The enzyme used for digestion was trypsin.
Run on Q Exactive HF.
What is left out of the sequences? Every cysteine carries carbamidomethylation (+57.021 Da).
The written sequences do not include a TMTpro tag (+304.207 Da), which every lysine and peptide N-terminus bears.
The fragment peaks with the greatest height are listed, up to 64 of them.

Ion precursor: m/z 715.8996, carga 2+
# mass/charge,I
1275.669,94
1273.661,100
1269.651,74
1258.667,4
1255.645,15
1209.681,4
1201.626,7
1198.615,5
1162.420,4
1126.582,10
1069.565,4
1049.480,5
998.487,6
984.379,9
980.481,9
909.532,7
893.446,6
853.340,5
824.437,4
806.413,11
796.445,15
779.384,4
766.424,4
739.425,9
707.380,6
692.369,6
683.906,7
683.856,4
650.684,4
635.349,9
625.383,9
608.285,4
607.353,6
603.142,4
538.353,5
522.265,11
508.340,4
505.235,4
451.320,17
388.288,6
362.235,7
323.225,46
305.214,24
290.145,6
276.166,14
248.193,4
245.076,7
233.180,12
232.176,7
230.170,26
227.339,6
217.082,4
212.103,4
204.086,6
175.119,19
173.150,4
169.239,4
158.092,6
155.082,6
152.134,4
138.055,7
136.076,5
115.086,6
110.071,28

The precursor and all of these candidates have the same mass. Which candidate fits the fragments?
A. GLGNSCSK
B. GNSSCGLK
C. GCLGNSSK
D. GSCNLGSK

C, i.e. GCLGNSSK. A count of matched b and y ions gives 6 for A, 4 for B, 14 for C and 6 for D.

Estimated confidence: very strong
Ion assignments: cleaved tag at 305.214 | b(1) at 362.235 | y(1) at 451.320 | b(2) at 522.265 | y(2) at 538.353 | a(3) at 607.353 | y(3) at 625.383 | b(3) at 635.349 | b(4) at 692.369 | p-17^2+ at 707.380 | y(4) at 739.425 | y(5) at 796.445 | b(5) at 806.413 | b(6) at 893.446 | y(6) at 909.532 | b(7) at 980.481 | y(7) at 1069.565